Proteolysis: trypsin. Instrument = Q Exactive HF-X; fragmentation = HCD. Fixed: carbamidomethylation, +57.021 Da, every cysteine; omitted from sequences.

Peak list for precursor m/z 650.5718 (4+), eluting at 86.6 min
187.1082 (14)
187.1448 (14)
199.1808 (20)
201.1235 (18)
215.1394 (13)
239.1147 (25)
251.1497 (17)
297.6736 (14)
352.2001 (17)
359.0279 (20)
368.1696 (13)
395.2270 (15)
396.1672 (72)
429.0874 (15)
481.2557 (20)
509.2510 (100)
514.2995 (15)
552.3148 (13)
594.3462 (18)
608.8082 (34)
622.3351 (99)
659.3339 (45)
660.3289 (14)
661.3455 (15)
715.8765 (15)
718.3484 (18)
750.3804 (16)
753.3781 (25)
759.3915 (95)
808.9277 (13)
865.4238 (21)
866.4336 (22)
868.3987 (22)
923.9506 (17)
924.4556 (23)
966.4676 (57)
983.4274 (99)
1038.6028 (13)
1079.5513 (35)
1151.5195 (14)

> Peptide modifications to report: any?
Yep: cyclisation to pyroglutamate on the N-terminus.

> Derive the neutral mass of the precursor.
Applying (m/z − 1.00728) × 4 yields 2598.258 Da.

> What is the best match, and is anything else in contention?
  (pyro)-QFHLIMDDVSITHLTFGHEFTK	very strong

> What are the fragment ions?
[(509.25, "b4"), (983.43, "b8"), (622.34, "b5"), (759.39, "y13 2+"), (396.17, "b3"), (966.47, "y8"), (659.33, "y11 2+"), (1079.55, "y9"), (608.81, "y10 2+"), (239.11, "TH internal"), (753.38, "b6"), (924.46, "y16 2+ 13C"), (866.43, "y15 2+"), (868.40, "b7"), (865.42, "y7"), (481.26, "a4"), (718.35, "y6"), (201.12, "SI internal"), (251.15, "HL internal"), (352.20, "ITH internal"), (923.95, "y16 2+"), (750.38, "y13-H2O 2+"), (715.88, "y12 2+"), (395.23, "y3"), (187.11, "VS internal"), (187.14, "IT-CO internal"), (1151.52, "b10-H2O"), (215.14, "IT internal"), (808.93, "y14 2+"), (368.17, "a3")]

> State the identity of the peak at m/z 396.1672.
The ion b3 gives the peak at m/z 396.1672; it corresponds to the first 3 residues (QFH), charge 1+.

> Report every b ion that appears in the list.
b3, b4, b5, b6, b7 and b8.